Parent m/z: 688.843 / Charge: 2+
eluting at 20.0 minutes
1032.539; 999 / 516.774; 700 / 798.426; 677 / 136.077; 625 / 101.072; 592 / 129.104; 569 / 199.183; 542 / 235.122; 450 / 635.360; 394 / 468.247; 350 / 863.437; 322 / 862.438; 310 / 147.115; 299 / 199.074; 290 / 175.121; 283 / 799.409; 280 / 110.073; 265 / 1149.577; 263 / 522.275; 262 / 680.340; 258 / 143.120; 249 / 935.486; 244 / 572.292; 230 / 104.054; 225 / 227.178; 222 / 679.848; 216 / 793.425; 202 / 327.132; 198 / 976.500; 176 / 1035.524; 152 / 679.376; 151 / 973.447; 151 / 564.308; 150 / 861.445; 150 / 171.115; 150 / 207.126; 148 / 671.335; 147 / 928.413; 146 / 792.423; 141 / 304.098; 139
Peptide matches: {"DTQPHYIYSPR": "near certain"}
Modifications: none
Formula: C62H89N17O19
Share of listed intensity explained: 54%
Source protein: Cytoplasmic dynein 1 heavy chain 1 (DYNC1H1, Q14204)
Position in protein: 2787-2797
Species: Homo sapiens
Precursor neutral mass: 1375.671 Da
Fragment ions: 101.072 [imm(Q)]; 110.073 [imm(H)]; 136.077 [imm(Y)]; 175.121 [y1]; 199.074 [b2-H2O]; 207.126 [PH-CO internal]; 235.122 [PH internal]; 327.132 [b3-H2O]; 468.247 [y7++]; 516.774 [y8++]; 522.275 [y4]; 572.292 [y9-NH3++]; 635.360 [y5]; 798.426 [y6]; 935.486 [y7]; 1032.539 [y8]

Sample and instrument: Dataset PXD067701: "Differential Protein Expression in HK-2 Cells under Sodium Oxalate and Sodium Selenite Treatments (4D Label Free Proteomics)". Taxonomy: Homo sapiens. Conditions of this sample: strain: HK-2; material: cells. Proteolysis: trypsin. Fragmentation: HCD; instrument: Q Exactive.